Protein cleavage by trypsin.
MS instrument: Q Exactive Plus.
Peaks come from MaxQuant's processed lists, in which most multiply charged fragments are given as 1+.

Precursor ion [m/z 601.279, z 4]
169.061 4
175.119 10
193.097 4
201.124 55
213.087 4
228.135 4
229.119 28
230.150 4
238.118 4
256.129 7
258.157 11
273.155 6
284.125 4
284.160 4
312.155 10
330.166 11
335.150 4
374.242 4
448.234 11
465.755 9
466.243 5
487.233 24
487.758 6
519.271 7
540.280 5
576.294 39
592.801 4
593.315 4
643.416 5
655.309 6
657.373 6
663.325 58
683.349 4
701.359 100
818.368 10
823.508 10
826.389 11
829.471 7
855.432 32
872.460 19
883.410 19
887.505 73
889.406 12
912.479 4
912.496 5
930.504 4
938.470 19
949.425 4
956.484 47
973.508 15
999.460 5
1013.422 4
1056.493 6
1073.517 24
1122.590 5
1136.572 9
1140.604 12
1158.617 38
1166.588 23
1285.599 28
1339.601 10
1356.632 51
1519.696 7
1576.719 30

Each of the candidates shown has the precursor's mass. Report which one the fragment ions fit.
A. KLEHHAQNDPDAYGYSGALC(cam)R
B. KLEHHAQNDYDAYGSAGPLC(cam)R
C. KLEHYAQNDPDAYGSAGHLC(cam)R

The answer is A. The b and y ions that match come to 13 for A, 4 for B and 3 for C.

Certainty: 99%
Peak annotations: 175.119 y1; 284.125 int(PDA); 335.150 y2; 448.234 y3; 519.271 y4; 576.294 y5; 663.325 y6; 826.389 y7; 883.410 y8; 1056.493 b9-NH3; 1073.517 b9; 1285.599 b11; 1339.601 b12-NH3; 1356.632 b12; 1519.696 b13; 1576.719 b14